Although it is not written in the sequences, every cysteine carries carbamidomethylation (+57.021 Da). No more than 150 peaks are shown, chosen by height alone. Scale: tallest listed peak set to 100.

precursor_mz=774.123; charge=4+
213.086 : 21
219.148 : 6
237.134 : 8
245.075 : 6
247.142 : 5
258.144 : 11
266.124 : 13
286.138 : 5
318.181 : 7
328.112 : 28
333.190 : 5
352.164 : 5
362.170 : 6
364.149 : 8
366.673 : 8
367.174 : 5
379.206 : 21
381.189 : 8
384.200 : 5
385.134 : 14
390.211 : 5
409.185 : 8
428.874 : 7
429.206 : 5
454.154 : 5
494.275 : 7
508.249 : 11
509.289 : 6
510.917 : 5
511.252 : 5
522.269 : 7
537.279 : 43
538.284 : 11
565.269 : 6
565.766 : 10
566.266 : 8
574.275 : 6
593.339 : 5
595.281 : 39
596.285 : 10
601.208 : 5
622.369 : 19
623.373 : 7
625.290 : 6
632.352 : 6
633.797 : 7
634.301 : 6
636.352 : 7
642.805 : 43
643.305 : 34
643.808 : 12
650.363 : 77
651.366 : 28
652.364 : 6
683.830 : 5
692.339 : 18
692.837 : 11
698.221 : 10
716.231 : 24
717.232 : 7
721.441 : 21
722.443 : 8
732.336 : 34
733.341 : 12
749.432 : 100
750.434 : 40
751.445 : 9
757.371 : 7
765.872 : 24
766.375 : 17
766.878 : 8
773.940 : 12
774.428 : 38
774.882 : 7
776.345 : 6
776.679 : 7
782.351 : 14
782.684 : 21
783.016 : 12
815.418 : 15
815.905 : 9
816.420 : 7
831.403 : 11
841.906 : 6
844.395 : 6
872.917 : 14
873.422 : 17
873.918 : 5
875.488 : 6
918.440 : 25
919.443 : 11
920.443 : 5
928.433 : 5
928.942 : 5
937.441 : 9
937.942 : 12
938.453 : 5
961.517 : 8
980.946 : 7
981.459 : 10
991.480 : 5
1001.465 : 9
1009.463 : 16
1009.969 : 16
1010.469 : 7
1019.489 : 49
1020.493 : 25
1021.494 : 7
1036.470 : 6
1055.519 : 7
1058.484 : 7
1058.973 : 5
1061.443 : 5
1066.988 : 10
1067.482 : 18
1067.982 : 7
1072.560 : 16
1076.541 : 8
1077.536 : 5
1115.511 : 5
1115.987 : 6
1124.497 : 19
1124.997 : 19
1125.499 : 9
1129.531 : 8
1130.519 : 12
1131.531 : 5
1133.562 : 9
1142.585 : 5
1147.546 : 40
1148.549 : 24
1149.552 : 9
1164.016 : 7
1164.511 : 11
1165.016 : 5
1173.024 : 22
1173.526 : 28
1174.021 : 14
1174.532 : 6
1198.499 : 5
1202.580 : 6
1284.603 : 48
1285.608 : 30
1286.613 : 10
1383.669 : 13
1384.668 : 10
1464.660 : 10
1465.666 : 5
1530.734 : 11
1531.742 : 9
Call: KGFGFIVPDDGSEDVFVHQTSVHSEGFR (confidence 0.99)
PTMs: none; Share of listed intensity explained: 84%; Precursor neutral mass: 3092.463 Da
Annotated peaks: y3 (379.21); y4 (508.25); y5 (595.28); y6 (732.34); y6²⁺ (366.67); y7 (831.40); y8 (918.44); y9 (1019.49); y10 (1147.55); y10²⁺ (574.28); y11 (1284.60); y11²⁺ (642.81); y11³⁺ (428.87); y12 (1383.67); y12²⁺ (692.34); y13 (1530.73); y13²⁺ (765.87); y13³⁺ (510.92); y15²⁺ (872.92); y16²⁺ (937.44); y16³⁺ (625.29); y17²⁺ (980.95); y18²⁺ (1009.46); y19²⁺ (1066.99); y20²⁺ (1124.50); y21²⁺ (1173.02); y21³⁺ (782.35); b3 (333.19); b4 (390.21); b5 (537.28); b6 (650.36); b7 (749.43); b9 (961.52); b10 (1076.54); b11 (1133.56); b14 (1464.66); y9-H2O (1001.47); y10-H2O (1129.53); y10-NH3 (1130.52); y10-H2O²⁺ (565.27); y10-NH3²⁺ (565.77); y11-H2O²⁺ (633.80); y12-NH3²⁺ (683.83); y16-H2O²⁺ (928.43); y20-NH3²⁺ (1115.99); y21-H2O²⁺ (1164.02); y21-NH3²⁺ (1164.51); b6-H2O (632.35); b12-H2O (1202.58); a5 (509.29); a6 (622.37); a7 (721.44); int. PD (213.09); int. VF-CO (219.15); int. VH (237.13); int. ED (245.08); int. VF (247.14); int. HQ (266.12); int. GFI (318.18); int. PDD (328.11); int. FGF (352.16); int. DVF (362.17); int. HQT (367.17); int. FVH (384.20); int. PDDG (385.13); int. GFGF (409.19); int. PDDGSE (601.21); y11³⁺ 13C (429.21); y13³⁺ 13C (511.25); b5 13C (538.28); y10-NH3²⁺ 13C (566.27); y5 13C (596.29); a6 13C (623.37); y11-H2O²⁺ 13C (634.30); y11²⁺ 13C (643.31); y11²⁺ 13C2 (643.81); b6 13C (651.37); b6 13C2 (652.36); y12²⁺ 13C (692.84); a7 13C (722.44); y6 13C (733.34); b7 13C (750.43); y13²⁺ 13C (766.38); y13²⁺ 13C2 (766.88); y21³⁺ 13C (782.68); y21³⁺ 13C2 (783.02); y15²⁺ 13C (873.42); y15²⁺ 13C2 (873.92); y8 13C (919.44); y8 13C2 (920.44); y16-H2O²⁺ 13C (928.94); y16²⁺ 13C (937.94); y18²⁺ 13C (1009.97); y18²⁺ 13C2 (1010.47); y9 13C (1020.49); y9 13C2 (1021.49); y19²⁺ 13C (1067.48); y19²⁺ 13C2 (1067.98); b10 13C (1077.54); y20²⁺ 13C (1125.00); y20²⁺ 13C2 (1125.50); y10-NH3 13C (1131.53); y10 13C (1148.55); y10 13C2 (1149.55); y21-NH3²⁺ 13C (1165.02); y21²⁺ 13C (1173.53); y21²⁺ 13C2 (1174.02); y21²⁺ 13C3 (1174.53); y11 13C (1285.61); y11 13C2 (1286.61); y12 13C (1384.67); b14 13C (1465.67); y13 13C (1531.74)

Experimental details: The sample was sourced from Phaeodactylum tricornutum. Sample conditions: material: cells. The digest was prepared with trypsin. The instrument in this experiment was Q Exactive Plus.